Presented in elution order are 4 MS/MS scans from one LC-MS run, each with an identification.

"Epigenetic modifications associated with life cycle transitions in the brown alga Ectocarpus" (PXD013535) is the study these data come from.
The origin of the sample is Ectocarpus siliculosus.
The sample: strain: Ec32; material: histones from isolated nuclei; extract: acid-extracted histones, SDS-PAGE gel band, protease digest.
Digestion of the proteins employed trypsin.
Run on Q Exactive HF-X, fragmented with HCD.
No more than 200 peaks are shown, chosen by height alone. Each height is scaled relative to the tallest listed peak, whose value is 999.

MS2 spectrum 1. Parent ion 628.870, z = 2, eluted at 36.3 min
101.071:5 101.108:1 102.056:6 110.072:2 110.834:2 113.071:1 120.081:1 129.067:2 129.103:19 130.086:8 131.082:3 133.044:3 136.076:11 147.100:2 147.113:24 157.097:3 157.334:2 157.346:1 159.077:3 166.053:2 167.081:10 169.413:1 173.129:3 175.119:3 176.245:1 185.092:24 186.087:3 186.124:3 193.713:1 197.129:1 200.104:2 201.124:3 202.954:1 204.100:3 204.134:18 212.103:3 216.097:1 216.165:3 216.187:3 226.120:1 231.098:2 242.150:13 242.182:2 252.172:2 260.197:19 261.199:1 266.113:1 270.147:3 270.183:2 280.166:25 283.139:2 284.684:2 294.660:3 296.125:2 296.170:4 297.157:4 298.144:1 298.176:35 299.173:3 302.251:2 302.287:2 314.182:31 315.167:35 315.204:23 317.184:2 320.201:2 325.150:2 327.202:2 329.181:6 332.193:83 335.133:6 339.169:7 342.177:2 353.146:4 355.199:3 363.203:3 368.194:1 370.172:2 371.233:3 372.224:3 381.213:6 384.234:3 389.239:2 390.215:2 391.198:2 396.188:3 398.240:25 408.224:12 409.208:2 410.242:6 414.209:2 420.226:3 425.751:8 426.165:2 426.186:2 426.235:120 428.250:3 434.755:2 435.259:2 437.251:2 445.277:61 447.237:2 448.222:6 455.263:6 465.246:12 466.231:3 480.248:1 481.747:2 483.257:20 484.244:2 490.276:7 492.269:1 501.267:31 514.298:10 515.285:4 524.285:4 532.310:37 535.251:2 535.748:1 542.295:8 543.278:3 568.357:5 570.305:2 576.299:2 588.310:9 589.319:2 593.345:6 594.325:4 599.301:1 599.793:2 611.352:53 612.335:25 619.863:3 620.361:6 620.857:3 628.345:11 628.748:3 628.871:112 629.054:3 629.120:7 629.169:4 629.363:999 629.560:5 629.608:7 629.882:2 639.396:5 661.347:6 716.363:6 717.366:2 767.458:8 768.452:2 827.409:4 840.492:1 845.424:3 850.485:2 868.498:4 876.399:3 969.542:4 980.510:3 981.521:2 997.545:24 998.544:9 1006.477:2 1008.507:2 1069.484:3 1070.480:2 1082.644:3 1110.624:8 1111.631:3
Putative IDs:
1. RLNIAAQTELK	99%
Peak assignments: 101.071 [imm(Q)], 101.108 [imm(K)], 102.056 [imm(E)], 129.103 [y1-H2O], 130.086 [y1-NH3], 147.113 [y1], 260.197 [y2], 261.199 [y2 isotope], 284.684 [b5 2+], 299.173 [internal NIA], 320.201 [b6 2+], 371.233 [y3-H2O], 384.234 [b3], 389.239 [y3], 425.751 [b8-H2O 2+], 426.235 [b8-NH3 2+], 428.250 [y8-H2O 2+], 434.755 [b8 2+], 435.259 [b8 2+ isotope], 437.251 [y8 2+], 490.276 [b9-H2O 2+], 568.357 [b5], 619.863 [precursor-H2O 2+], 620.361 [precursor-NH3 2+], 620.857 [precursor-NH3 2+ isotope], 628.871 [precursor 2+], 639.396 [b6], 767.458 [b7], 850.485 [b8-H2O], 868.498 [b8], 969.542 [y9-H2O], 980.510 [b9-NH3], 981.521 [b9-NH3 isotope], 997.545 [b9], 998.544 [b9 isotope], 1110.624 [b10], 1111.631 [b10 isotope]

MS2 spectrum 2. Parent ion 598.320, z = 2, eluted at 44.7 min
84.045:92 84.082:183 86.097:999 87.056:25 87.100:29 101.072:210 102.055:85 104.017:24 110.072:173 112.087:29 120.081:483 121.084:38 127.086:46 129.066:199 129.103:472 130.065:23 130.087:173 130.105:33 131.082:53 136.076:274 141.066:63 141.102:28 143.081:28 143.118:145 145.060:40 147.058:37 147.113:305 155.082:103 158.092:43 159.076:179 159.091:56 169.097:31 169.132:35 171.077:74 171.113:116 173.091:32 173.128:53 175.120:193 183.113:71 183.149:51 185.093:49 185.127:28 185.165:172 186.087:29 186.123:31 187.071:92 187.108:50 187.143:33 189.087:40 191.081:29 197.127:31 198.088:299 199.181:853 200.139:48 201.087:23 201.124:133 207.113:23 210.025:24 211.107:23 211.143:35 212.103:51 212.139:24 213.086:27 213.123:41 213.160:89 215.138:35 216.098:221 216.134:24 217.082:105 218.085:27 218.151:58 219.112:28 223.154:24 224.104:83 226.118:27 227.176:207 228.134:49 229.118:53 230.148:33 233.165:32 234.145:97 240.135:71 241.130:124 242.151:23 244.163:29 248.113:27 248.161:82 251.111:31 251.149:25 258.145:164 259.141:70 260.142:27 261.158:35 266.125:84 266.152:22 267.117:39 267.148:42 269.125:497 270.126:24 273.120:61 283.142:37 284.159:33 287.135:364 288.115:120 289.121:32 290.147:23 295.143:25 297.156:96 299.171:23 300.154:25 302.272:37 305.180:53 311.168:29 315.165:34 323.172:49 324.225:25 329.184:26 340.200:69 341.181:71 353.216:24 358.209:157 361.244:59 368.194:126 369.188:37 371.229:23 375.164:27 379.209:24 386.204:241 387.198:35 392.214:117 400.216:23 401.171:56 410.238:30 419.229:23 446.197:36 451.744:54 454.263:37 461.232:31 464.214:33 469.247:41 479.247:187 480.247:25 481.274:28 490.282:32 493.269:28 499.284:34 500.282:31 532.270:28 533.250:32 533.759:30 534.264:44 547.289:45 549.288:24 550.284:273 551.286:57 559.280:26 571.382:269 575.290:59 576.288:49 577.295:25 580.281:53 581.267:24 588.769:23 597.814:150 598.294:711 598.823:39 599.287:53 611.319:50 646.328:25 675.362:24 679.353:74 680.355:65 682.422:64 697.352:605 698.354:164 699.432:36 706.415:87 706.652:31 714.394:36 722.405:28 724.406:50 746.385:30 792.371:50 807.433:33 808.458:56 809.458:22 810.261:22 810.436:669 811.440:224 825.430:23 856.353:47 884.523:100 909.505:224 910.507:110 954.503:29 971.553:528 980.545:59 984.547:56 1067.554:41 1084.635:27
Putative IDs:
1. GASAVIFASSASK	99%
Peak assignments: 84.082 [imm(K-NH3)], 86.097 [imm(L/I)], 87.100 [imm(L/I) isotope], 101.072 [a2], 120.081 [imm(F)], 121.084 [imm(F) isotope], 129.066 [b2], 129.103 [y1-H2O], 130.087 [y1-NH3], 130.105 [y1-H2O isotope], 131.082 [internal AS-CO], 141.066 [internal AS-H2O], 143.118 [internal AV-CO], 147.113 [y1], 159.076 [internal AS], 171.113 [internal AV], 185.165 [internal VI-CO], 198.088 [b3-H2O], 213.160 [internal VI], 216.098 [b3], 216.134 [y2-H2O], 219.112 [internal FA], 233.165 [internal IF-CO], 234.145 [y2], 240.135 [internal SAV-H2O], 258.145 [internal SAV], 259.141 [a4], 260.142 [a4 isotope], 261.158 [internal IF], 269.125 [b4-H2O], 270.126 [b4-H2O isotope], 287.135 [b4], 305.180 [y3], 329.184 [internal ASAV], 358.209 [a5], 368.194 [b5-H2O], 371.229 [internal SAVI], 386.204 [b5], 392.214 [y4], 419.229 [internal IFAS], 461.232 [y5-H2O], 479.247 [y5], 480.247 [y5 isotope], 481.274 [b6-H2O], 499.284 [b6], 532.270 [y6-H2O], 550.284 [y6], 551.286 [y6 isotope], 697.352 [y7], 698.354 [y7 isotope], 810.436 [y8], 811.440 [y8 isotope], 909.505 [y9], 910.507 [y9 isotope], 980.545 [y10]

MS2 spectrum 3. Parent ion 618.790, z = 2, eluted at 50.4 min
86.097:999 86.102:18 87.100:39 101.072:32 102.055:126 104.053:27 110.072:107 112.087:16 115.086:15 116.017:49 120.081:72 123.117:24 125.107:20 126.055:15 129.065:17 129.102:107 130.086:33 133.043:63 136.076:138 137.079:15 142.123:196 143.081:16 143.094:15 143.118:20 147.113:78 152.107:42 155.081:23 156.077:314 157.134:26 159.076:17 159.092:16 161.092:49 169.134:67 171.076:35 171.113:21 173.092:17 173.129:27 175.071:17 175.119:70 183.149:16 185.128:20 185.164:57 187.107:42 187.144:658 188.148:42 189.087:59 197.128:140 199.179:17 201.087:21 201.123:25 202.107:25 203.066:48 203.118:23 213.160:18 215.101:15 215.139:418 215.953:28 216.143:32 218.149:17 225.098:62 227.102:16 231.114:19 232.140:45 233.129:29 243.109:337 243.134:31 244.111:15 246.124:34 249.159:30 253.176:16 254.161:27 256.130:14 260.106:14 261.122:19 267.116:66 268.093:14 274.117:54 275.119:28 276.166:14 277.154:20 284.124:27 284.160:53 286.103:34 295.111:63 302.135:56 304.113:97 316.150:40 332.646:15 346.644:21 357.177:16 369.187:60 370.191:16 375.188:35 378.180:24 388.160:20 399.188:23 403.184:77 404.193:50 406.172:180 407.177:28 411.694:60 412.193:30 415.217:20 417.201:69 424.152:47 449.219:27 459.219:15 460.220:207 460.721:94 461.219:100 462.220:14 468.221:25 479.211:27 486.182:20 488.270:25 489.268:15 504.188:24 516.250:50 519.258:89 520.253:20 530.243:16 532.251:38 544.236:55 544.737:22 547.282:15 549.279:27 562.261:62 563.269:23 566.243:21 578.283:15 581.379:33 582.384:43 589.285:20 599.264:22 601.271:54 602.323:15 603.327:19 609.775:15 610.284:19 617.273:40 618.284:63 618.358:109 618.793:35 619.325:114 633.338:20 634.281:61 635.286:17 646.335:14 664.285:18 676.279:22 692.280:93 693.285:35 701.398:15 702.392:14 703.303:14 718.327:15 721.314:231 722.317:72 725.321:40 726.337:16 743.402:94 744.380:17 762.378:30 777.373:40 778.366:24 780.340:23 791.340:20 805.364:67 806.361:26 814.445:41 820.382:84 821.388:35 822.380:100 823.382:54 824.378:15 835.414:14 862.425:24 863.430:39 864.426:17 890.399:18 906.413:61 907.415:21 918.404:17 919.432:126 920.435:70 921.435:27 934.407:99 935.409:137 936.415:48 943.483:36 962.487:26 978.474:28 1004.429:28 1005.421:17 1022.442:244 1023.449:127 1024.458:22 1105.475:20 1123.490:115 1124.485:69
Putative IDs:
1. ITSDVSDLYSH	99%
Peak assignments: 86.097 [imm(L/I)], 87.100 [imm(L/I) isotope], 110.072 [imm(H)], 136.076 [imm(Y)], 137.079 [imm(Y) isotope], 156.077 [y1], 161.092 [internal TS-CO], 171.076 [internal TS-H2O], 175.071 [internal SD-CO], 187.107 [internal VS], 187.144 [a2], 188.148 [a2 isotope], 189.087 [internal TS], 197.128 [b2-H2O], 203.066 [internal SD], 215.101 [internal DV], 215.139 [b2], 216.143 [b2 isotope], 225.098 [y2-H2O], 243.109 [y2], 244.111 [y2 isotope], 249.159 [internal LY-CO], 277.154 [internal LY], 284.124 [internal SDV-H2O], 284.160 [b3-H2O], 286.103 [internal TSD-H2O], 302.135 [internal SDV], 304.113 [internal TSD], 316.150 [internal SDL], 388.160 [y3-H2O], 399.188 [b4-H2O], 403.184 [internal TSDV], 406.172 [y3], 407.177 [y3 isotope], 415.217 [internal VSDL], 417.201 [b4], 479.211 [internal SDLY], 519.258 [y4], 618.793 [precursor 2+], 634.281 [y5], 635.286 [y5 isotope], 703.303 [y6-H2O], 718.327 [b7], 721.314 [y6], 722.317 [y6 isotope], 820.382 [y7], 821.388 [y7 isotope], 935.409 [y8], 936.415 [y8 isotope], 1004.429 [y9-H2O], 1022.442 [y9], 1023.449 [y9 isotope], 1024.458 [y9 2nd isotope], 1105.475 [y10-H2O], 1123.490 [y10], 1124.485 [y10 isotope]
Likely interfering peptide: M[Oxidation]FEAPVTVDGR, 2+, precursor 619.30. Ions: 175.119 [y1], 232.140 [y2], 295.111 [b2], 424.152 [b3], 547.282 [y5], 743.402 [y7], 814.445 [y8], 943.483 [y9]

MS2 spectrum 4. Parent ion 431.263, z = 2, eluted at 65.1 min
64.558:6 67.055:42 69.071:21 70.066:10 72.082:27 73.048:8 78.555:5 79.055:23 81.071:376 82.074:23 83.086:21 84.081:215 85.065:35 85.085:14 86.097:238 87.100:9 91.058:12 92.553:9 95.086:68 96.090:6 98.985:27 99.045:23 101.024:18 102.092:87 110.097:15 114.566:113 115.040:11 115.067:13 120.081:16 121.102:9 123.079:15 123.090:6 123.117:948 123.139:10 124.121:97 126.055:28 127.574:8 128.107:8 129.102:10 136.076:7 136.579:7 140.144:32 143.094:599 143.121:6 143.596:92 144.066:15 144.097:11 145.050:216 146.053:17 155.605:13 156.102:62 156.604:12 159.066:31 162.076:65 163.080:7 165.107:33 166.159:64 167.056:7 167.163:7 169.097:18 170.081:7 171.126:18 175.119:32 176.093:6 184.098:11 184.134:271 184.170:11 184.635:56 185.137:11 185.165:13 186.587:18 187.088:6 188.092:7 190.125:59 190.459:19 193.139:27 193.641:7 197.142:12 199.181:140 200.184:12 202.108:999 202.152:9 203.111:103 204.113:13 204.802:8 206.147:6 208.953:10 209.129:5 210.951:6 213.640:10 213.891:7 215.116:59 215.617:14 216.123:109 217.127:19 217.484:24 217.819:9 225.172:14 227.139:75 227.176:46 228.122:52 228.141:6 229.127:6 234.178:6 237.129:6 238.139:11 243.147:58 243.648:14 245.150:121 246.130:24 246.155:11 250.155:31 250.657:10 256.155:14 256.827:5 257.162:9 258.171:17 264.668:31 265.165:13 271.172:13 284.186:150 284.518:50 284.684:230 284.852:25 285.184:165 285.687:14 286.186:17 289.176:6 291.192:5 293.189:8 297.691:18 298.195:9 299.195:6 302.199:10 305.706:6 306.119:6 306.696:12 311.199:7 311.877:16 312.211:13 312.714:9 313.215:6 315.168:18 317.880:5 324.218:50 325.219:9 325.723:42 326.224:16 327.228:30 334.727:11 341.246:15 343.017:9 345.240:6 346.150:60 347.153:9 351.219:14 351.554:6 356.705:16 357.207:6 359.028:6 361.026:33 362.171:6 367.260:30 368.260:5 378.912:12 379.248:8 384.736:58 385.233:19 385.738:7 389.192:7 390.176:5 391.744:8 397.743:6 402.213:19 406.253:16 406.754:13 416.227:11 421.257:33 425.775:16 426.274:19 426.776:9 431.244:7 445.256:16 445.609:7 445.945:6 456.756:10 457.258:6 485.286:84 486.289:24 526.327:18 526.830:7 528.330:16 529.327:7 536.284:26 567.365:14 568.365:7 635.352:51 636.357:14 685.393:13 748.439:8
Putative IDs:
1. LLVDFVR	90%
Peak assignments: 72.082 [imm(V)], 86.097 [imm(L/I)], 87.100 [imm(L/I) isotope], 120.081 [imm(F)], 175.119 [y1], 199.181 [a2], 200.184 [a2 isotope], 227.176 [b2], 257.162 [y2-NH3], 421.257 [y3], 536.284 [y4], 635.352 [y5], 636.357 [y5 isotope], 748.439 [y6]